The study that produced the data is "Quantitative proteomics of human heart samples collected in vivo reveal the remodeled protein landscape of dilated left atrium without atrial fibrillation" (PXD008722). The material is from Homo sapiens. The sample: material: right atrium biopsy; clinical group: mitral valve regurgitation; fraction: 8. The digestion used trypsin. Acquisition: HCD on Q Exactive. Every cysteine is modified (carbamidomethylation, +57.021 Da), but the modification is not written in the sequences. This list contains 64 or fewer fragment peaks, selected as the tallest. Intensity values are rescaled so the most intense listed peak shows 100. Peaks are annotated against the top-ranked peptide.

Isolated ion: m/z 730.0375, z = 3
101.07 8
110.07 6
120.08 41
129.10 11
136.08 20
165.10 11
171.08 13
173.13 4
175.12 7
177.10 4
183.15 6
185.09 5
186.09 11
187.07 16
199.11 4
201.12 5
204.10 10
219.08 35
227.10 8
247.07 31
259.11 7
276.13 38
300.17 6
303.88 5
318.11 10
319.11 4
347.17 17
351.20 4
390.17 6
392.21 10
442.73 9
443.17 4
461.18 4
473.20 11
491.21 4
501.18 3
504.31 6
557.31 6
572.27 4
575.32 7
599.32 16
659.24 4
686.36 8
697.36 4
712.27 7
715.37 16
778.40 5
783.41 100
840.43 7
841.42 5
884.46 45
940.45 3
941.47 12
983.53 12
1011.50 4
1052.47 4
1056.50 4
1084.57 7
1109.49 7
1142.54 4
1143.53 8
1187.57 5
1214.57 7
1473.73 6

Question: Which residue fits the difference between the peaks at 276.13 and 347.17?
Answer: Spacing 71.04 -> alanine (A), residue mass 71.04.

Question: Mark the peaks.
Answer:
m/z 175.12: y1 +R
m/z 599.32: y5
m/z 300.17: y5 2+
m/z 686.36: y6 +S
m/z 783.41: y7 +P
m/z 392.21: y7 2+
m/z 884.46: y8 +T
m/z 442.73: y8 2+
m/z 983.53: y9 +V
m/z 1084.57: y10 +T
m/z 1473.73: y13 +PEY
m/z 276.13: b2 +FQ
m/z 347.17: b3 +A
m/z 557.31: b5 +PI
m/z 715.37: b7 +SA
m/z 941.47: b9 +PE
m/z 259.11: b2-NH3
m/z 697.36: b7-H2O
m/z 1187.57: b11-H2O
m/z 173.13: int IS-CO
m/z 185.09: int PS
m/z 199.11: int TP
m/z 201.12: int IS
m/z 227.10: int PE
m/z 390.17: int PEY
m/z 491.21: int PEYT
m/z 101.07: Imm-Q
m/z 120.08: Imm-F
m/z 136.08: Imm-Y

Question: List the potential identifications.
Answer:
1. FQAPISAPEYTVTPSPQQAR (0.99)

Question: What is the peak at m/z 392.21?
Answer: The m/z 392.21 peak is y7 2+, meaning the last 7 residues (PSPQQAR), charge 2+.

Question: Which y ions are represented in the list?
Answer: y1, y5, y6, y7, y8, y9, y10 and y13.

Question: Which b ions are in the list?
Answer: b2, b3, b5, b7 and b9.

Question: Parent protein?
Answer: Mitochondrial fission factor (MFF, Q9GZY8), residues 188 to 207.